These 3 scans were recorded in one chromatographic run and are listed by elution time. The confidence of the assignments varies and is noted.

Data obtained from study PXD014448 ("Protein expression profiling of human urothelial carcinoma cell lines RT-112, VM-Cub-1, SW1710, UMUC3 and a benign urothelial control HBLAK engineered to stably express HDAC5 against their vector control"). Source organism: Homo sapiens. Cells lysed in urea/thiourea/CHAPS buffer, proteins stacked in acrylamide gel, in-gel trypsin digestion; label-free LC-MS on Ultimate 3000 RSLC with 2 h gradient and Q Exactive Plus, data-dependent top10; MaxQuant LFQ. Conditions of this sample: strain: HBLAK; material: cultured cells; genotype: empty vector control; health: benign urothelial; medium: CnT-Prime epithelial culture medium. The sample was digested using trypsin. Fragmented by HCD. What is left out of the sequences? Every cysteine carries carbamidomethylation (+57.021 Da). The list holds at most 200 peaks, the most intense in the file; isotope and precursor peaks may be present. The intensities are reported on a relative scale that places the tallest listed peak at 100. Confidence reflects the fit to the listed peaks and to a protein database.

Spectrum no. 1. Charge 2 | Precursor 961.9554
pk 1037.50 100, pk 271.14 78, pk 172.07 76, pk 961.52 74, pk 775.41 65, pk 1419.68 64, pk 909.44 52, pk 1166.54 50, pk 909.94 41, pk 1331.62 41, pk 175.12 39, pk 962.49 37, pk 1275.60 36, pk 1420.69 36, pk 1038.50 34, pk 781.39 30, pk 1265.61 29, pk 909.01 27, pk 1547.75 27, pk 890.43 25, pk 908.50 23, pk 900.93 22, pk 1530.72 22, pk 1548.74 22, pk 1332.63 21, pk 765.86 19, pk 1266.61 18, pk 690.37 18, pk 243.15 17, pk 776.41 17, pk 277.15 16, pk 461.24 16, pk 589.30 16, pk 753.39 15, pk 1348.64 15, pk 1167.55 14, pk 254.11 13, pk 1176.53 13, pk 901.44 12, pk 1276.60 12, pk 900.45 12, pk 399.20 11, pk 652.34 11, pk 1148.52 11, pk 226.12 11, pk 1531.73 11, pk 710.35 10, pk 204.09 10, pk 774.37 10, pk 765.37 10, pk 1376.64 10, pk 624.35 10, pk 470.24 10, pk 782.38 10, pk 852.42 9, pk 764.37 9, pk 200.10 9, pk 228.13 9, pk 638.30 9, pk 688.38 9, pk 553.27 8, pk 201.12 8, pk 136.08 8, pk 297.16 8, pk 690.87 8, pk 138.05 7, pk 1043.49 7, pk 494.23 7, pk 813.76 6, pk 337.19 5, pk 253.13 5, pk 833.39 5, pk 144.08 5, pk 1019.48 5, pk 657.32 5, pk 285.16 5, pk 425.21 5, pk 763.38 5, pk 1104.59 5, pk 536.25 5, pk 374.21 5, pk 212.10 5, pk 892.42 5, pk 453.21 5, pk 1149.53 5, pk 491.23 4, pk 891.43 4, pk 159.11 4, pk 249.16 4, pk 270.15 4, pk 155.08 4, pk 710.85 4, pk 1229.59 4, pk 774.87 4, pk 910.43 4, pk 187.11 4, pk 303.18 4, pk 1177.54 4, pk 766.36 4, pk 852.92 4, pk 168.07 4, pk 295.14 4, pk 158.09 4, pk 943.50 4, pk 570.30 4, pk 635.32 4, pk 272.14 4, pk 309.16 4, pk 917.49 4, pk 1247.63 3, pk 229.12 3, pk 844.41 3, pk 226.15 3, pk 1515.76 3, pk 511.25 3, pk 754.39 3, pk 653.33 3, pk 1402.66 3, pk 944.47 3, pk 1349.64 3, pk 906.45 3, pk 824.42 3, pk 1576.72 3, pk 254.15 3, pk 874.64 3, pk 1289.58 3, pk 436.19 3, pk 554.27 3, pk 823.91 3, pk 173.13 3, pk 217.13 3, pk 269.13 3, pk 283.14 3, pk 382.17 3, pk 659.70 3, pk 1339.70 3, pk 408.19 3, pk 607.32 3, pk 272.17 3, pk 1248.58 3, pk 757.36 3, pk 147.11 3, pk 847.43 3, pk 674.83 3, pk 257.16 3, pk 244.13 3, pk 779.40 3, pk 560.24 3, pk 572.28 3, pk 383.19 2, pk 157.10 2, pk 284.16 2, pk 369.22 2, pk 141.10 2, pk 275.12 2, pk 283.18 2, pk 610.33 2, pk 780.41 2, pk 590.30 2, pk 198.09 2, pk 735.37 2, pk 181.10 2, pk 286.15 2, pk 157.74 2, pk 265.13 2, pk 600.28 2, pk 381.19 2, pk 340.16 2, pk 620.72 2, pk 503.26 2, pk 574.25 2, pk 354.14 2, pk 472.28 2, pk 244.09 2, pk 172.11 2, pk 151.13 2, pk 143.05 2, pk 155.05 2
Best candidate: not identified

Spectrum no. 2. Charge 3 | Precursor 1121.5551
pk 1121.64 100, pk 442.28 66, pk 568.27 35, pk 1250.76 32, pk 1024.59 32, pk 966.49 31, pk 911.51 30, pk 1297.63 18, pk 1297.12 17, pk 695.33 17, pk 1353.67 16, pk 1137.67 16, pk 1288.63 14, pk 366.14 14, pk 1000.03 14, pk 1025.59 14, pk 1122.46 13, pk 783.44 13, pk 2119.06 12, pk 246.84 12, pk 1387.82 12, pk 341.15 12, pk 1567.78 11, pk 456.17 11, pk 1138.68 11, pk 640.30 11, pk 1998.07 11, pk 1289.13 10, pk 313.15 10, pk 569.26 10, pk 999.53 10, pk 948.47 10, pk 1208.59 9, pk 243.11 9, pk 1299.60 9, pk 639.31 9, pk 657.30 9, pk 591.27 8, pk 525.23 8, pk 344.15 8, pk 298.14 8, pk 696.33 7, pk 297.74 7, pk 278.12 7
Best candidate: ETGANLAICQWGFDDEAN[Ammonia-loss]HLLLQNNLPAVR (0.25); or ETGANLAICQ[Ammonia-loss]WGFDDEANHLLLQNNLPAVR (0.10); or other (0.65)
Identified fragments (top candidate): 442.28 is y4, 568.27 is b6-18, 1250.76 is y11, 1024.59 is y9, 911.51 is y8, 1297.63 is y22^2+ iso1, 1297.12 is y22^2+, 1137.67 is y10, 1025.59 is y9 iso1, 783.44 is y7, 2119.06 is y19, 1387.82 is y12, 341.15 is b4-18, 456.17 is b5-17, 1138.68 is y10 iso1, 569.26 is b6-17, 1208.59 is y21-17^2+, 243.11 is internal-QN, 639.31 is b7-18

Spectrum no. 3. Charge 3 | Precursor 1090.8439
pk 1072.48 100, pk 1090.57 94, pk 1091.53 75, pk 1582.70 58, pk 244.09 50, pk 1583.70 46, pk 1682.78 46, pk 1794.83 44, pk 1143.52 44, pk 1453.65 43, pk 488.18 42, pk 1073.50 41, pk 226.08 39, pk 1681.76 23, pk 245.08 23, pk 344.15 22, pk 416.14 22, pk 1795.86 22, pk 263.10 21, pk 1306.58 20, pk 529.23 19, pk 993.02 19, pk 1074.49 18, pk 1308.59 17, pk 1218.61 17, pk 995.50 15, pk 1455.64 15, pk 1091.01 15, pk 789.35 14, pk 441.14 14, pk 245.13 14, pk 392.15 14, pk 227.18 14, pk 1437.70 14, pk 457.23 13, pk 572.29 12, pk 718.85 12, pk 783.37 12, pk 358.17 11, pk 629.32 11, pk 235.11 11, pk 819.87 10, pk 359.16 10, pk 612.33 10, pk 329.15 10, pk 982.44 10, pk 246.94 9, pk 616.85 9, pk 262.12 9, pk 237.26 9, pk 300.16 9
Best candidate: ENFDEVVNDADIILVEFYAPWCGHCKK isolated at M+2 (0.85); or other (0.15)
Identified fragments: 1072.48 is y8, 1582.70 is y12, 244.09 is b2, 1583.70 is y12 iso1, 1794.83 is y14, 1143.52 is y9, 1453.65 is y11, 488.18 is b4-18, 226.08 is b2-18, 1681.76 is y13, 245.08 is internal-DE, 344.15 is internal-DEV, 416.14 is internal-NDAD, 263.10 is internal-FD, 1306.58 is y10, 789.35 is y6, 392.15 is internal-FDE, 227.18 is internal-II, 572.29 is y4, 629.32 is y5, 235.11 is internal-YA, 329.15 is internal-VND, 262.12 is internal-NF